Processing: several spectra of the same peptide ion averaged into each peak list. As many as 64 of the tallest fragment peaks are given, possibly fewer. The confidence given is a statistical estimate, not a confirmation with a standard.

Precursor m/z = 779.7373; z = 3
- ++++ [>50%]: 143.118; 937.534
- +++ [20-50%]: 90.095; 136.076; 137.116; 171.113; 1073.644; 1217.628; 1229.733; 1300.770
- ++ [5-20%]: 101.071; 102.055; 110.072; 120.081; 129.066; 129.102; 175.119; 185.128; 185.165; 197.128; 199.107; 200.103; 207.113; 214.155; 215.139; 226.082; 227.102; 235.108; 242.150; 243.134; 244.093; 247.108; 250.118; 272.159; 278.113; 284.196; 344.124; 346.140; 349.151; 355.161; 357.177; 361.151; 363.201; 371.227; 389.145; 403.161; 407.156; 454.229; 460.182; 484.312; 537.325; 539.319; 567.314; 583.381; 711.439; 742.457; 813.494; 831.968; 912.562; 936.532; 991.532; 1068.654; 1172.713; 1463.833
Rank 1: AVIEN[+0.9840]YAQ[+0.9840]YAGVK[+0.9840]PEQVLVSR, probability 20% or AVIEN[+0.9840]YAQYAGVK[+0.9840]PEQ[+0.9840]VLVSR, probability 20% or AVIENYAQ[+0.9840]YAGVK[+0.9840]PEQ[+0.9840]VLVSR, probability 20%
These differ only in where the modification sits.
What each peak is under the best match:
101.071 → immonium Q
102.055 → immonium E
136.076 → immonium Y
143.118 → a2
171.113 → b2
175.119 → y1
284.196 → b3

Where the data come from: Taxonomy: Escherichia coli. The spectra were recorded with HCD fragmentation.